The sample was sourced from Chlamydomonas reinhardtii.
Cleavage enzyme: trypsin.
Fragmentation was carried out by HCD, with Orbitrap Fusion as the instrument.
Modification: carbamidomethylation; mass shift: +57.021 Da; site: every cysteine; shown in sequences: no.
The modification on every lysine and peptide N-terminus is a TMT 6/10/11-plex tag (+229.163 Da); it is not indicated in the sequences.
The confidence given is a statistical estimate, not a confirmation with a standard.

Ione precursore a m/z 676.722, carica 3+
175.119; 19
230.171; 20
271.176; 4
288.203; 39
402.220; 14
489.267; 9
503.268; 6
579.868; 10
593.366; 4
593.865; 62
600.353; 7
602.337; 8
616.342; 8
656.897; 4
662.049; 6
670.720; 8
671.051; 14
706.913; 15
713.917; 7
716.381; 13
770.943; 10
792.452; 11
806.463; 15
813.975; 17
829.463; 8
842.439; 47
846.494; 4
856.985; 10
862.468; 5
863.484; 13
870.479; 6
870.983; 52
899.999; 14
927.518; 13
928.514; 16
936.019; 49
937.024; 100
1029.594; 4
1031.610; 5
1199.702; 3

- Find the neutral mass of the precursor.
  With 1.00728 as the proton mass, (m/z − 1.00728) × 3 = 2027.144 Da.

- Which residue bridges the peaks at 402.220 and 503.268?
  Difference 101.048, in line with threonine (T) (residue mass 101.048).

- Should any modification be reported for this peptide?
  None.

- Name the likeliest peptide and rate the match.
  - GDTVNIKPEQAELR: 99%

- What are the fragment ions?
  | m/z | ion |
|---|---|
| 175.119 | y1 |
| 230.171 | intact tag |
| 271.176 | y2-NH3 |
| 288.203 | y2 |
| 402.220 | b2 |
| 503.268 | b3 |
| 593.865 | b7 2+ |
| 600.353 | y8 2+ |
| 602.337 | b4 |
| 616.342 | y5 |
| 656.897 | y9 2+ |
| 670.720 | parent-H2O 3+ |
| 671.051 | parent-NH3 3+ |
| 706.913 | b9 2+ |
| 713.917 | y10 2+ |
| 716.381 | b5 |
| 770.943 | b10 2+ |
| 806.463 | b11 2+ |
| 813.975 | y12 2+ |
| 829.463 | b6 |
| 842.439 | y7 |
| 862.468 | b12-NH3 2+ |
| 870.983 | b12 2+ |
| 927.518 | b13 2+ |
| 1199.702 | y8 |

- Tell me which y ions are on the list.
  y1, y2, y5, y7, y8, y9, y10 and y12.